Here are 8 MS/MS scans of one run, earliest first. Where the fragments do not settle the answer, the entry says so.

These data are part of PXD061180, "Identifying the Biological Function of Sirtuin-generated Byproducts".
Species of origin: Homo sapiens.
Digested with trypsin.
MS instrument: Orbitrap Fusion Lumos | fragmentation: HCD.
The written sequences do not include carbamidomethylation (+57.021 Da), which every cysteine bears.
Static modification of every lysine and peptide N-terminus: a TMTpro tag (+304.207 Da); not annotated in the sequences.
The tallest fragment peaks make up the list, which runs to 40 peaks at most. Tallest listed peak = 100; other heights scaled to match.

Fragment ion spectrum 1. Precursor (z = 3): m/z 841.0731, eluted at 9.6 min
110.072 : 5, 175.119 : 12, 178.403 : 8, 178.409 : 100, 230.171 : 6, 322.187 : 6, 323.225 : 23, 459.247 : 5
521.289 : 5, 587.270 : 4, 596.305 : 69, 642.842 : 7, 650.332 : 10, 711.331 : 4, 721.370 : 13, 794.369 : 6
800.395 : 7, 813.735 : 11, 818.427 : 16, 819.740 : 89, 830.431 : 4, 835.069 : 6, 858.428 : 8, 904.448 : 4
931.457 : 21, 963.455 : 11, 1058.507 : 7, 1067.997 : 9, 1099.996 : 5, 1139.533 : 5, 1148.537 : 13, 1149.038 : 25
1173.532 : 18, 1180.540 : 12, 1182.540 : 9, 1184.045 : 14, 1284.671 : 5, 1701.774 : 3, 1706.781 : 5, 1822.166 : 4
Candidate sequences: no reliable match

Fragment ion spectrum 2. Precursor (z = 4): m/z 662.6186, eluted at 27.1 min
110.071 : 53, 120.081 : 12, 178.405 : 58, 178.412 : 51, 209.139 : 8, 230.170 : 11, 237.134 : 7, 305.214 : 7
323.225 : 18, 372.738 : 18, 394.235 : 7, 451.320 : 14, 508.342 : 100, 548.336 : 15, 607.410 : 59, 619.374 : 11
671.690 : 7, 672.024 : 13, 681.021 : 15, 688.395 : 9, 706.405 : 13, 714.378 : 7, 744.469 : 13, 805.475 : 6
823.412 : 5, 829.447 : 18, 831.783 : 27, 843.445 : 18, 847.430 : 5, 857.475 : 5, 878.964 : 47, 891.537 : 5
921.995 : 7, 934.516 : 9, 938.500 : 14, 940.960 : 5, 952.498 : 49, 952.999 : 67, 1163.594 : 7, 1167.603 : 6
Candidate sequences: none found

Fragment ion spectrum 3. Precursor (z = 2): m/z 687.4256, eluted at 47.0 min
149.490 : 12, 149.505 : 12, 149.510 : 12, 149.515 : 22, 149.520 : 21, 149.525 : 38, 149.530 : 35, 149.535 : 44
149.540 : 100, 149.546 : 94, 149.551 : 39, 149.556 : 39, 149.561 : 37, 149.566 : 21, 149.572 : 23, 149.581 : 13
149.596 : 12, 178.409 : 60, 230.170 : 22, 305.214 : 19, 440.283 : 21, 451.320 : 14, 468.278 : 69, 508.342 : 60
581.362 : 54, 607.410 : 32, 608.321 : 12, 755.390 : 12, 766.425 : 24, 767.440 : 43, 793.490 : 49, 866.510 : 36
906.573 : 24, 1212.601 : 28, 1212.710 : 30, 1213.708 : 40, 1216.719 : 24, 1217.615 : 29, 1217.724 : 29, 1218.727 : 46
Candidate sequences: no confident match

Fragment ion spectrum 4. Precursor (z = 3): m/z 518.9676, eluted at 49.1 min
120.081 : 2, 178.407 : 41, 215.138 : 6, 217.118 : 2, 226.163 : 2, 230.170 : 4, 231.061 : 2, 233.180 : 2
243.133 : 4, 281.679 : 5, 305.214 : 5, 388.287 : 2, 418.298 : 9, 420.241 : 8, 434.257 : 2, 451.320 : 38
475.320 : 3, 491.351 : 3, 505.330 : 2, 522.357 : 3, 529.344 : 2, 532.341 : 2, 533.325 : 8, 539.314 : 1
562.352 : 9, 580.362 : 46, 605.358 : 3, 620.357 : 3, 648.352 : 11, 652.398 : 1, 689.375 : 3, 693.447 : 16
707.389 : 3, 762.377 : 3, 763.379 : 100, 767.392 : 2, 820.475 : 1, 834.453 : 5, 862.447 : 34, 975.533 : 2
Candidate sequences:
1. DLDDVLEK, probability 95%
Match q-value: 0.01; Species: Homo sapiens
Identified fragments: 451.320: y1, 226.163: y1++, 580.362: y2, 693.447: y3, 420.241: b1, 533.325: b2, 648.352: b3, 763.379: b4, 862.447: b5, 975.533: b6, 562.352: y2-H2O, 281.679: y2-H2O++, 505.330: a2, 620.357: a3, 834.453: a5, 215.138: int(LE-CO), 231.061: int(DD), 243.133: int(LE), 305.214: intact tag

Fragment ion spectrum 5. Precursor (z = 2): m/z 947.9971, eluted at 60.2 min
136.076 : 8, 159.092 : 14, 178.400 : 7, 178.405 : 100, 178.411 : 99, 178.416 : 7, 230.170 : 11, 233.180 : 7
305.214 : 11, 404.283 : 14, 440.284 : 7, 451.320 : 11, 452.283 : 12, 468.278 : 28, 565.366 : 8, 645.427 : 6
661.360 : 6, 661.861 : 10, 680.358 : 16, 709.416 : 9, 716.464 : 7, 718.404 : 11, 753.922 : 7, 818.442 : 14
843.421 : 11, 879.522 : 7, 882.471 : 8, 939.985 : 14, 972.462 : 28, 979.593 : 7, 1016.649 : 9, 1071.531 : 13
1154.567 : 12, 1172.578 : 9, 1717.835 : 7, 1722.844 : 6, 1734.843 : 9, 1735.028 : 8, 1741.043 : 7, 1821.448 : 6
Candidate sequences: none found

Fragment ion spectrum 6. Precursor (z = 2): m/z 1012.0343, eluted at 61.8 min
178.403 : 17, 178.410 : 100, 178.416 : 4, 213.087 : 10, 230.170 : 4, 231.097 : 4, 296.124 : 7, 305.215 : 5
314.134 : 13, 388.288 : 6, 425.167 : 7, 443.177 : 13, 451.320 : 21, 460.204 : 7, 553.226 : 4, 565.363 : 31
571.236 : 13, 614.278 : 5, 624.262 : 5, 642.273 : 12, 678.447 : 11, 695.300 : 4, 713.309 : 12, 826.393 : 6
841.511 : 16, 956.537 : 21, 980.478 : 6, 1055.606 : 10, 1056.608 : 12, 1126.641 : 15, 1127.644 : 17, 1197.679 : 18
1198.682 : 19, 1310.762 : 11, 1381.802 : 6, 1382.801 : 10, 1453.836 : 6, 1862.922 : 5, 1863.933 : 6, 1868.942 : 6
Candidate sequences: not identified

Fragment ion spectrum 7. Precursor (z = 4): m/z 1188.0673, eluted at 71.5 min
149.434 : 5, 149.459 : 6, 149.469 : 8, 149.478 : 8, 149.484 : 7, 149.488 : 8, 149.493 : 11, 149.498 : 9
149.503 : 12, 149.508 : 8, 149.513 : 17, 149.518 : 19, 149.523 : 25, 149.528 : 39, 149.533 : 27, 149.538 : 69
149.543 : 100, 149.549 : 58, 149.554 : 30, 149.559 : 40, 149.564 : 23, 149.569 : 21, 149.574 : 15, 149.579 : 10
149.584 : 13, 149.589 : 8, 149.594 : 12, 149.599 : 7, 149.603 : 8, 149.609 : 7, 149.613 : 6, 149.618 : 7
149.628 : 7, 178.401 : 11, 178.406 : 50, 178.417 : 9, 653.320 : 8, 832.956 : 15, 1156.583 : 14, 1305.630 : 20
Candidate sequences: unidentified

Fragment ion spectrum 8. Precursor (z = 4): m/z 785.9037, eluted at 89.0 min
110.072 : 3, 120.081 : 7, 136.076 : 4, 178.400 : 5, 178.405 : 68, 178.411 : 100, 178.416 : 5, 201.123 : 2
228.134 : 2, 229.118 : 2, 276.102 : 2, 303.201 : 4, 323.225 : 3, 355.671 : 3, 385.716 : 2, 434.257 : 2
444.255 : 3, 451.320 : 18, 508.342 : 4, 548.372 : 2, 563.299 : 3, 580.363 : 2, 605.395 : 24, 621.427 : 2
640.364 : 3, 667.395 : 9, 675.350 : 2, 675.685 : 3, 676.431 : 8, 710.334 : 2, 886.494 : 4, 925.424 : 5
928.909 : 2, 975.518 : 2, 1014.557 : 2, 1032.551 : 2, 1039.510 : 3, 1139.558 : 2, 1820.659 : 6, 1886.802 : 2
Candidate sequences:
1. EEM[Oxidation]SQLTGQNSGDVNVEINVAPGK, probability 90%
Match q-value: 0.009; Species: Homo sapiens
Identified fragments: 451.320: y1, 508.342: y2, 605.395: y3, 303.201: y3++, 676.431: y4, 434.257: b1, 563.299: b2, 710.334: b3, 925.424: b5, 1139.558: b7